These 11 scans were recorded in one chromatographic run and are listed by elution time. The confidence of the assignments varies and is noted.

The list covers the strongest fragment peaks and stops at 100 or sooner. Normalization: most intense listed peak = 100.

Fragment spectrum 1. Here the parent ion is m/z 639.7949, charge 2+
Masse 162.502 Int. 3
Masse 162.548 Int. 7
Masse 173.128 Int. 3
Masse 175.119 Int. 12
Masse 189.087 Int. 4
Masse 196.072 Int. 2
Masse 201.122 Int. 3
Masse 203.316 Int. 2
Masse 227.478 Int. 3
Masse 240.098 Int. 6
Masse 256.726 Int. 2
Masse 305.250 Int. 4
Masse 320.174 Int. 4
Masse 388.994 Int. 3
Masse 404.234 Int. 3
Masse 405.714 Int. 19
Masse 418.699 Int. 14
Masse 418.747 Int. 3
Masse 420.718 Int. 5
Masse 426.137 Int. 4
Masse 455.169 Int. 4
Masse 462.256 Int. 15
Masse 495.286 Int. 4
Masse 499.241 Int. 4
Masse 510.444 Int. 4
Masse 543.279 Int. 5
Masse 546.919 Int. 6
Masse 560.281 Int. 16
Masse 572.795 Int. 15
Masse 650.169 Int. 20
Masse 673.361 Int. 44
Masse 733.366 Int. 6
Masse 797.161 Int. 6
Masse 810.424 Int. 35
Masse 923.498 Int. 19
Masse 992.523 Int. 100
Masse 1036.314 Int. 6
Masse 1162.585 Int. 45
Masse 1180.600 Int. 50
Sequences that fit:
1. TSS[Phospho]LHLQQER (90%)
2. T[Phospho]SSLHLQQER (5%)
Chemical formula: C49H84N17O21P; Mass error: -1.0 ppm; Cleavages seen: 6 of 9
Fragment ions (top candidate):
mz,ion
175.119,y1
189.087,b2
405.714,y6^2
462.256,y7^2
560.281,y4
673.361,y5
810.424,y6
923.498,y7
992.523,y8-H3PO4

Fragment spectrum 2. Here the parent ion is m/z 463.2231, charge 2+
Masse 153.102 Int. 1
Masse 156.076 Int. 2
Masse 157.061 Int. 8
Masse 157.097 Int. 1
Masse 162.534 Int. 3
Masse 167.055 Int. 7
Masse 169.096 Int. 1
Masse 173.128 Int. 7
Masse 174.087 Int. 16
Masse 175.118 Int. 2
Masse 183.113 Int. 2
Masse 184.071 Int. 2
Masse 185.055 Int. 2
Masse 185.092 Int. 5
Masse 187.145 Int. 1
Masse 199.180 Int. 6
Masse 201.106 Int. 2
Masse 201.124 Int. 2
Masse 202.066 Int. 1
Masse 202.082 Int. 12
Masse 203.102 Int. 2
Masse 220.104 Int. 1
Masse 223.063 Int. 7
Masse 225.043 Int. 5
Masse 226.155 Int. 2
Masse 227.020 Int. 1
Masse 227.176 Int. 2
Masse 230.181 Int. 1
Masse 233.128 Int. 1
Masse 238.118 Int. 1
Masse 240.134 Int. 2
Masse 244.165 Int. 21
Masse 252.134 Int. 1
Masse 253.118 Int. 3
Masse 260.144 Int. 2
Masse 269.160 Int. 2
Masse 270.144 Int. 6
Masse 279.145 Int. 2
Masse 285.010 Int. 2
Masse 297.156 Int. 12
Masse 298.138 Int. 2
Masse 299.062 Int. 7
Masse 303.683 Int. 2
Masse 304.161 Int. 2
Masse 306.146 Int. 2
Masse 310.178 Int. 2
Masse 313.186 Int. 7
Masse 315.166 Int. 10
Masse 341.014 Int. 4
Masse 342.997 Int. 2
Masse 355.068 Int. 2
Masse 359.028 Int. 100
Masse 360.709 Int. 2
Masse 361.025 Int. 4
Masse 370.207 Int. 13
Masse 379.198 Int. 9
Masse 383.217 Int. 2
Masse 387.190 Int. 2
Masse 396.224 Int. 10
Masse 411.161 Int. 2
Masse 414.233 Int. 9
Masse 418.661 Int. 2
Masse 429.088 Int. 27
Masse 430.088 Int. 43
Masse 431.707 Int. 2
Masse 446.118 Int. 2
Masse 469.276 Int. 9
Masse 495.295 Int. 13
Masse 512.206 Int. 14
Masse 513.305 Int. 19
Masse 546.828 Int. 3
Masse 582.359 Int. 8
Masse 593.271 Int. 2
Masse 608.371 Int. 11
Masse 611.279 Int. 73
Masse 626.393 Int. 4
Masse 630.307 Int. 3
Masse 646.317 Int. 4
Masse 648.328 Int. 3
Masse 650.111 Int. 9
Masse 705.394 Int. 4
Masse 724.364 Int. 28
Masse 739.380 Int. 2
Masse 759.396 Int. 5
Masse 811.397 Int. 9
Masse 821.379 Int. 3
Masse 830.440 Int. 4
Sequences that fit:
1. NSIVTS[Phospho]PK (99%)
Chemical formula: C36H65N10O16P; Mass error: -0.1 ppm; Cleavages seen: 6 of 7
Fragment ions:
mz,ion
174.087,a2
184.071,b2-H2O
185.055,b2-NH3
202.082,b2
226.155,y2-H2O
244.165,y2
297.156,b3-H2O
298.138,b3-NH3
306.146,y5^2
313.186,y3-H3PO4
315.166,b3
396.224,b4-H2O
411.161,y3
414.233,b4
512.206,y4
513.305,y5-H3PO4
593.271,y5-H2O
611.279,y5
626.393,y6-H3PO4
724.364,y6
811.397,y7

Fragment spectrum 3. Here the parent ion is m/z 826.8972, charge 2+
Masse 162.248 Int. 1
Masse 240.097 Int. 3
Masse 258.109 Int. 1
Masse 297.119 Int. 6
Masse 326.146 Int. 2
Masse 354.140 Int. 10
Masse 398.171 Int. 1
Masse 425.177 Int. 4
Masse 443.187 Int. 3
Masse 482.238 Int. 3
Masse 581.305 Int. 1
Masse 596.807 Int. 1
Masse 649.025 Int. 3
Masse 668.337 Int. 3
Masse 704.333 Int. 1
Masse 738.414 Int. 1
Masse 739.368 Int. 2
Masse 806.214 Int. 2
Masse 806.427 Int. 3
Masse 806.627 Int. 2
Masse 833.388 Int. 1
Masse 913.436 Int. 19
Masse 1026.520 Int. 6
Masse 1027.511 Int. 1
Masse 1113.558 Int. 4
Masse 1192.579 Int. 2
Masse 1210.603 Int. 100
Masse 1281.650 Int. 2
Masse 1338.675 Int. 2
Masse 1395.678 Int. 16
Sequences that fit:
1. EQGQVAVFDSTNTTR (60%)
Fragment ions:
mz,ion
240.097,b2-H2O
258.109,b2
297.119,b3-H2O
425.177,b4-H2O
443.187,b4
596.807,y11-H2O^2
1192.579,y11-H2O
1210.603,y11
1338.675,y12
1395.678,y13

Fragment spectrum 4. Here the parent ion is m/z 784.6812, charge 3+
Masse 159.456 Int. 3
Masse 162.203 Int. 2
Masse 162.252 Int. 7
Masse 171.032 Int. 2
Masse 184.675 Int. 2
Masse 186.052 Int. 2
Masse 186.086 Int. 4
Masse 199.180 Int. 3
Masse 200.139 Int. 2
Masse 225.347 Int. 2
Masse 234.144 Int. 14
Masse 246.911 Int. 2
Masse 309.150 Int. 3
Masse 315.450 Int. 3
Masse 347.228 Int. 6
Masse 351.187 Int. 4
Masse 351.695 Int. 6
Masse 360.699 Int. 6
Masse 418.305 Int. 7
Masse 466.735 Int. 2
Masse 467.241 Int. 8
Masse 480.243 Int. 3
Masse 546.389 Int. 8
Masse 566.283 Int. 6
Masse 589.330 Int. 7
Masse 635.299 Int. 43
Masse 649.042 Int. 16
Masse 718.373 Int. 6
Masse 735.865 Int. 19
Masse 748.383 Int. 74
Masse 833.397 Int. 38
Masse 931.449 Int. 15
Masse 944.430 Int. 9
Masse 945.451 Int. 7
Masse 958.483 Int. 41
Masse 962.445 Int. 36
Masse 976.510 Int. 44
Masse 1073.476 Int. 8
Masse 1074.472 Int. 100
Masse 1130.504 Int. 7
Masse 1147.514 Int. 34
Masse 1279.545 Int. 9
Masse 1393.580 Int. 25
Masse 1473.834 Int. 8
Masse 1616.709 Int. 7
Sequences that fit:
1. RGHNTS[Phospho]IIDMGQEDENQLSK (90%)
2. RGHNT[Phospho]SIIDMGQEDENQLSK (5%)
Chemical formula: C91H151N30O39PS; Mass error: +0.2 ppm; Cleavages seen: 11 of 19
Fragment ions (top candidate):
mz,ion
186.086,GQ internal
234.144,y2
347.228,y3
351.187,b3
566.283,b5
589.330,y5
635.299,b6-H3PO4
718.373,y6
748.383,b7-H3PO4
833.397,y7
944.430,y8-H2O
962.445,y8
976.510,b9-H3PO4
1073.476,y9-NH3
1074.472,b9
1130.504,y10-NH3
1147.514,y10
1393.580,y12

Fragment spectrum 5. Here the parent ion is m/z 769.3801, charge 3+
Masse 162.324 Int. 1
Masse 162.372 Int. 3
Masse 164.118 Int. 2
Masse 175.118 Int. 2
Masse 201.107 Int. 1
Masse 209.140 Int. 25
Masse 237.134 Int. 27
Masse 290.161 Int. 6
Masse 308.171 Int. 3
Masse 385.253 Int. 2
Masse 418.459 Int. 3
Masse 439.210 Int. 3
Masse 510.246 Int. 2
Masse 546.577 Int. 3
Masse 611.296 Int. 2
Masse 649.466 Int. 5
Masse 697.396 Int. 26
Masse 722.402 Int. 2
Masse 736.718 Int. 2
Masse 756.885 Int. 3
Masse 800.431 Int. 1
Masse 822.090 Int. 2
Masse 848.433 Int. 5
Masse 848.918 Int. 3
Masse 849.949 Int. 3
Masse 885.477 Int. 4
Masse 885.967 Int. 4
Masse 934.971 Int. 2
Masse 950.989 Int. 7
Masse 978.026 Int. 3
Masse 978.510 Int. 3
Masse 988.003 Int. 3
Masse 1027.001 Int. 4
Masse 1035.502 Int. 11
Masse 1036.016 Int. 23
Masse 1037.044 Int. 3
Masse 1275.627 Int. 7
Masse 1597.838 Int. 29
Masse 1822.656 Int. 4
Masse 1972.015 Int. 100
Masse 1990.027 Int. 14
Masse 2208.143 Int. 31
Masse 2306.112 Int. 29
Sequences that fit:
1. HVAMATPGPVPRPMS[Phospho]PGGTPLR (90%)
Chemical formula: C97H161N30O29PS2; Mass error: -1.7 ppm; Cleavages seen: 8 of 21
Fragment ions:
mz,ion
175.118,y1
209.140,a2
237.134,b2
290.161,b3-H2O
308.171,b3
385.253,y3
439.210,b4
510.246,b5
611.296,b6
697.396,y7
722.402,y14-H3PO4^2
736.718,parent-H3PO4^3
849.949,y17-H3PO4^2
885.477,y18-H3PO4^2
950.989,y19-H3PO4^2
1027.001,y20-NH3^2
1035.502,y20^2
1597.838,y16-H3PO4
1972.015,y20-H3PO4
2306.112,parent

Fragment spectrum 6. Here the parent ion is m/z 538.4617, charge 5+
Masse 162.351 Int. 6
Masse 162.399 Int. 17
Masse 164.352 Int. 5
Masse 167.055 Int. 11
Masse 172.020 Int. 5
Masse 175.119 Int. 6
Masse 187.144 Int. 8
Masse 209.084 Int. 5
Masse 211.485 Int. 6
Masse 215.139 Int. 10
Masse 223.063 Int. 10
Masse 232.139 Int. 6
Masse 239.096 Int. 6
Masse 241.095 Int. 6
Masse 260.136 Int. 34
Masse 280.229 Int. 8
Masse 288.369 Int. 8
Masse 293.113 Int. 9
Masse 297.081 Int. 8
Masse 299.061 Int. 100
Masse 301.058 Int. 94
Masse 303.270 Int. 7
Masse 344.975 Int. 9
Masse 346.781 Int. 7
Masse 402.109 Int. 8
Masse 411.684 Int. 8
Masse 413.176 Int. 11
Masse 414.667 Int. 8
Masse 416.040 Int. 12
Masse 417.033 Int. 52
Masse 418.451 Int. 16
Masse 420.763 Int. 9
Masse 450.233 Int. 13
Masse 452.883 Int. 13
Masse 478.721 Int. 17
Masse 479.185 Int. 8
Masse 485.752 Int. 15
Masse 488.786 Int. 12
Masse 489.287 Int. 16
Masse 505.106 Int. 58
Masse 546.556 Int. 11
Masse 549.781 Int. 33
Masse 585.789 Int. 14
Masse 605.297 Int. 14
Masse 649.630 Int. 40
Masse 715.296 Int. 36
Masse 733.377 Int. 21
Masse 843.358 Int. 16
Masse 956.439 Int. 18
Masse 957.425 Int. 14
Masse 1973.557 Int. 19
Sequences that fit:
1. RKDQEELAQQYETILQEC[Carbamidomethyl]GHGR (90%)
Chemical formula: C111H178N36O40S; Mass error: -0.0 ppm; Cleavages seen: 9 of 21
Fragment ions:
mz,ion
175.119,y1
232.139,y2
413.176,y7-H2O^2
450.233,b7^2
478.721,y8^2
485.752,b8^2
549.781,b9^2
585.789,y10^2
605.297,b10-NH3^2
715.296,y6
843.358,y7
956.439,y8

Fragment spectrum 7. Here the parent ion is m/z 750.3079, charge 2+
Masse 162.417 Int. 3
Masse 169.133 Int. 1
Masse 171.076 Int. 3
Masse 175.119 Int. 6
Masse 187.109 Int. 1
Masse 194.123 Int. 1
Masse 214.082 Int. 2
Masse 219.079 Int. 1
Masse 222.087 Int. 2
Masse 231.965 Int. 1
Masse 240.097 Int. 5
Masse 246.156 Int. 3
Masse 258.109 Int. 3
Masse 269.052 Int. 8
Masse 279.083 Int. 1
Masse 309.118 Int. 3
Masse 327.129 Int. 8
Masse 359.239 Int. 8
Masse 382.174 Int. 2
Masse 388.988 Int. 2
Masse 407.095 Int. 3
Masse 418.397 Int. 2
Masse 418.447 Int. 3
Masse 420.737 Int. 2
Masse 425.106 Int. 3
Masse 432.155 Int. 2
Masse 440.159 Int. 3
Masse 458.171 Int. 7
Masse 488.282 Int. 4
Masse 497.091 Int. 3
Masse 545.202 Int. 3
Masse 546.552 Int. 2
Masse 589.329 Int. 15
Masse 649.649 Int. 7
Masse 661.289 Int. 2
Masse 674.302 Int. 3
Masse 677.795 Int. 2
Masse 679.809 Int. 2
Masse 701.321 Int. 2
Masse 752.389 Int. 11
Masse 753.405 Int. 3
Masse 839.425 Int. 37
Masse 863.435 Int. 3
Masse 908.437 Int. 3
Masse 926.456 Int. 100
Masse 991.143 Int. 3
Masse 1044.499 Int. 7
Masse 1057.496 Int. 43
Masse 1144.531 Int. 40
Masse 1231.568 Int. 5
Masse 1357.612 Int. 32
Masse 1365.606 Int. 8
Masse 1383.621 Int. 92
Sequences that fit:
1. S[Phospho]TSSMSSYTELAR (85%)
2. ST[Phospho]SSMSSYTELAR (15%)
Chemical formula: C57H95N16O27PS; Mass error: +0.1 ppm; Cleavages seen: 11 of 12
Fragment ions (top candidate):
mz,ion
171.076,b2-H3PO4
175.119,y1
219.079,SM internal
246.156,y2
258.109,b3-H3PO4
269.052,b2
359.239,y3
425.106,b4-H2O
488.282,y4
589.329,y5
701.321,parent-H3PO4^2
752.389,y6
839.425,y7
926.456,y8
1057.496,y9
1144.531,y10
1231.568,y11

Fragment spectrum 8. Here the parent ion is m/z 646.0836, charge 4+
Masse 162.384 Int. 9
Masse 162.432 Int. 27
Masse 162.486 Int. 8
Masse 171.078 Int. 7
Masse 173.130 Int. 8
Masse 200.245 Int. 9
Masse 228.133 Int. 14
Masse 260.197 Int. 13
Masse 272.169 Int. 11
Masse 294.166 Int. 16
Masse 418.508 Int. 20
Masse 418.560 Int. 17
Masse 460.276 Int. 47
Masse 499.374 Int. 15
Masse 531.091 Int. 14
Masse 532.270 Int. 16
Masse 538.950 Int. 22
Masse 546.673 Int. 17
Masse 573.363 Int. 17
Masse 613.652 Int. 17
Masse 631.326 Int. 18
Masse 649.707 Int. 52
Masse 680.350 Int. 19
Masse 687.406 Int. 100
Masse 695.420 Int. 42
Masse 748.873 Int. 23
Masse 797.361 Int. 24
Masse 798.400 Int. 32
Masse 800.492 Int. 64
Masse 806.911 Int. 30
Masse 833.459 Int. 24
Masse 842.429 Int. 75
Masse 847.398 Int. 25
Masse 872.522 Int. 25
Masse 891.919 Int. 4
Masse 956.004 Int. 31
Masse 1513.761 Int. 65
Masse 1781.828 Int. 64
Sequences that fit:
1. RHS[Phospho]KDDSTLHPIGSVALNLAEIK (40%)
2. RHSKDDS[Phospho]TLHPIGSVALNLAEIK (30%)
3. RHSKDDST[Phospho]LHPIGSVALNLAEIK (15%)
4. RHSKDDSTLHPIGS[Phospho]VALNLAEIK (5%)
Fragment ions (top candidate):
mz,ion
228.133,LN internal
260.197,y2
294.166,b2
460.276,y4
573.363,y5
687.406,y6
797.361,b14-H2O^2
800.492,y7
806.911,b15-H3PO4^2
842.429,b16-H3PO4^2
847.398,b15-NH3^2
956.004,b18-H3PO4^2
1513.761,b14-H3PO4
1781.828,b16

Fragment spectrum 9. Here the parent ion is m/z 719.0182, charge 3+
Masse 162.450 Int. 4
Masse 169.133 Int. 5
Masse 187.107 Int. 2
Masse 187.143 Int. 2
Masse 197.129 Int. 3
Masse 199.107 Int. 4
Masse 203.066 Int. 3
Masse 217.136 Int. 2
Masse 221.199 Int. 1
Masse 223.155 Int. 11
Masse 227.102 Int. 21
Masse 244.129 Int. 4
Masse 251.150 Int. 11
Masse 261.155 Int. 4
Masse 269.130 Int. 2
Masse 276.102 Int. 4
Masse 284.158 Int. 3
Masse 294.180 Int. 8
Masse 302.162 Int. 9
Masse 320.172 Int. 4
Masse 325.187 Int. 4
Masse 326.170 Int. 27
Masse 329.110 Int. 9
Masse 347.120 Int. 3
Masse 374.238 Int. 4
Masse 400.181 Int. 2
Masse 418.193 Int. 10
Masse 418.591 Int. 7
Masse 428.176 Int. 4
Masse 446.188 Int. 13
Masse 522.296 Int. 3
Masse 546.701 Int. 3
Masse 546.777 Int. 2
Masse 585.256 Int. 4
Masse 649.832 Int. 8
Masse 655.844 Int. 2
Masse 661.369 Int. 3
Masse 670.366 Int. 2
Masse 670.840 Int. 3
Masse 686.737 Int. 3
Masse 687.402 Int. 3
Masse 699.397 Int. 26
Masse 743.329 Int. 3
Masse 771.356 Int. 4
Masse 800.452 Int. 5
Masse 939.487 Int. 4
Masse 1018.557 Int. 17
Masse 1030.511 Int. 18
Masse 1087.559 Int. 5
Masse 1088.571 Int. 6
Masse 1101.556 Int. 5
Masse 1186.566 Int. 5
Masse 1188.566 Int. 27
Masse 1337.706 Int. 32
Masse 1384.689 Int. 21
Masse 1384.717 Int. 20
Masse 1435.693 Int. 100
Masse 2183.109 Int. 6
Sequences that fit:
1. SDSGVPEVPVSADDTPEVLNK (99%)
Chemical formula: C91H147N23O37; Mass error: -0.0 ppm; Cleavages seen: 11 of 20
Fragment ions:
mz,ion
203.066,b2
244.129,y2-NH3
261.155,y2
284.158,PVS internal
326.170,VPE internal
329.110,b4-H2O
347.120,b4
374.238,y3
418.193,a5
428.176,b5-H2O
446.188,b5
699.397,y6
771.356,b8
800.452,y7
1030.511,y9
1101.556,y10
1188.566,y11
1384.689,y13

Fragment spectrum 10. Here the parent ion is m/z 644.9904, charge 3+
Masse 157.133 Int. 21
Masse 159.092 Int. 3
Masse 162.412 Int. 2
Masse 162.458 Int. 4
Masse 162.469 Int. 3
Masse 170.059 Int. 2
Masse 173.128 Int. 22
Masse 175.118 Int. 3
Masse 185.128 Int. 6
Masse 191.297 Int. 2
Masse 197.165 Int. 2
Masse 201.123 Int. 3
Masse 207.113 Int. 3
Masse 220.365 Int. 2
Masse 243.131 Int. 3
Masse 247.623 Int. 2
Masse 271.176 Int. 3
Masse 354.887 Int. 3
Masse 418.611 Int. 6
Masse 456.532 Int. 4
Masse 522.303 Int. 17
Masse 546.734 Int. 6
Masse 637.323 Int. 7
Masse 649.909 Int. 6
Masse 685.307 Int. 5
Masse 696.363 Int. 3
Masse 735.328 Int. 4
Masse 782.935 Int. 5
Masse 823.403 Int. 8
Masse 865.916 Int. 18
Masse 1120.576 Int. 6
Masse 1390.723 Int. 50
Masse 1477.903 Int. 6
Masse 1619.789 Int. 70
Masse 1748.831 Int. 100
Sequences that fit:
1. ALENDNRPVTWDSFLR (99%)
Chemical formula: C85H129N25O27; Mass error: +0.2 ppm; Cleavages seen: 8 of 15
Fragment ions:
mz,ion
157.133,a2
159.092,Imm-W
173.128,VT-CO internal
175.118,y1
185.128,b2
201.123,VT internal
271.176,y2-NH3
522.303,y4
637.323,y5
823.403,y6
865.916,y14-H2O^2
1120.576,y9
1390.723,y11
1619.789,y13
1748.831,y14

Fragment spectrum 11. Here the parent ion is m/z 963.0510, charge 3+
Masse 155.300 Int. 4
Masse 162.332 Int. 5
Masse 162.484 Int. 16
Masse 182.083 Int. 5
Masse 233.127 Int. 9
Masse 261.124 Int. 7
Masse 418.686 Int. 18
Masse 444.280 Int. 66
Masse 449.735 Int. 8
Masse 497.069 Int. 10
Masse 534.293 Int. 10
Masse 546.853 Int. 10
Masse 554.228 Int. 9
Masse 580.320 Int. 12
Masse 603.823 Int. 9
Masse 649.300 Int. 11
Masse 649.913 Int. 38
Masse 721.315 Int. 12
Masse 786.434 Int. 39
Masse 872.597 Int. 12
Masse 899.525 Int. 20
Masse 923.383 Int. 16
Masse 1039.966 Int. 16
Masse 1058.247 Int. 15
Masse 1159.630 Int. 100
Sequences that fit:
1. KQGSIDS[Phospho]DMEDS[Phospho]DC[Carbamidomethyl]PYIENVPSIK (20%)
2. KQGS[Phospho]IDSDMEDS[Phospho]DC[Carbamidomethyl]PYIENVPSIK (20%)
3. KQGS[Phospho]IDS[Phospho]DMEDSDC[Carbamidomethyl]PYIENVPSIK (20%)
Fragment ions (top candidate):
mz,ion
233.127,PY-CO internal
261.124,PY internal
444.280,y4
580.320,y10^2
786.434,y7
899.525,y8
923.383,y15^2
1159.630,y10

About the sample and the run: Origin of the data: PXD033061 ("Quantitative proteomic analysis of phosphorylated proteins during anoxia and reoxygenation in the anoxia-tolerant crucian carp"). Derived from Carassius carassius. Sample details: material: brain; extract: phosphopeptides (TiO2 enrichment). Enzymatic digestion was performed using trypsin. Instrument | Q Exactive.